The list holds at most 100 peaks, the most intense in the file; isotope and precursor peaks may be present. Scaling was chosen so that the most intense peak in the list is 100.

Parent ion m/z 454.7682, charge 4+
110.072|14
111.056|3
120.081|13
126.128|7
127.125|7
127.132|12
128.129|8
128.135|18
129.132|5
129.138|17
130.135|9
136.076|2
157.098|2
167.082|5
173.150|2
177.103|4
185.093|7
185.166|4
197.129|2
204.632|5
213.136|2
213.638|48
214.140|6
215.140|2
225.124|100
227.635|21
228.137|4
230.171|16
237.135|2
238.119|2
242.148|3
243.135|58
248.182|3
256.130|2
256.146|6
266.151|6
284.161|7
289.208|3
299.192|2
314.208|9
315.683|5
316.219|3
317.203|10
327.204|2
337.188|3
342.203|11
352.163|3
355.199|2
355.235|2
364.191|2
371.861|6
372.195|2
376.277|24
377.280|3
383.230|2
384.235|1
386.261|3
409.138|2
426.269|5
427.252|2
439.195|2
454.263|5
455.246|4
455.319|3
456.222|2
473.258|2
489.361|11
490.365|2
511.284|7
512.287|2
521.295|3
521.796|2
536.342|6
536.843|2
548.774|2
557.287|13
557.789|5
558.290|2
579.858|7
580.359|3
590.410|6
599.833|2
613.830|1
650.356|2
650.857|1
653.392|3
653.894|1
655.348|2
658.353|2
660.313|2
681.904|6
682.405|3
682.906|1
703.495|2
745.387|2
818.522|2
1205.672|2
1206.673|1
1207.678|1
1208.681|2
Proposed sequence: [+229.1629]-SHGFSPRN[+0.9840]ITLK[+229.1629]
Match confidence: confident
Mods: a TMT 6/10/11-plex tag on the N-terminus, deamidation on N8 and a TMT 6/10/11-plex tag on K12
Precursor error: +1.6 ppm
Explained intensity: 46%
Backbone bonds with an ion: 10 of 11
Protein: Tyrosine-protein phosphatase non-receptor type substrate 1 (Sirpa, P97797)
Location: 173-184
Order taken from the database: P6-R7
Annotation:
ion	m/z
imm H	110.07
imm F	120.08
reporter ion	126.13
reporter ion	127.13
reporter ion	127.13
reporter ion	128.13
reporter ion	128.14
reporter ion	129.13
reporter ion	129.14
reporter ion	130.14
b2 2+	227.64
b2 2+ iso1	228.14
tag ion	230.17
b3 2+	256.15
a1	289.21
b1	317.20
y9 4+	327.20
b5-H2O 2+	364.19
b8 3+	371.86
b8 3+ iso1	372.20
y1	376.28
y1 iso1	377.28
a2	426.27
internal SPRN[+0.9840]	456.22
y2	489.36
y2 iso1	490.37
b3	511.28
b3 iso1	512.29
y7 2+	536.34
y7 2+ iso1	536.84
b8-NH3 2+	548.77
b8 2+	557.29
b8 2+ iso1	557.79
b8 2+ iso2	558.29
y8 2+	579.86
y8 2+ iso1	580.36
y3	590.41
b9 2+	613.83
y9 2+	653.39
y9 2+ iso1	653.89
b10-H2O 2+	655.35
b4	658.35
y10 2+	681.90
y10 2+ iso1	682.41
y10 2+ iso2	682.91
y4	703.50
b5	745.39
y5	818.52

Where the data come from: Taxon: Mus musculus.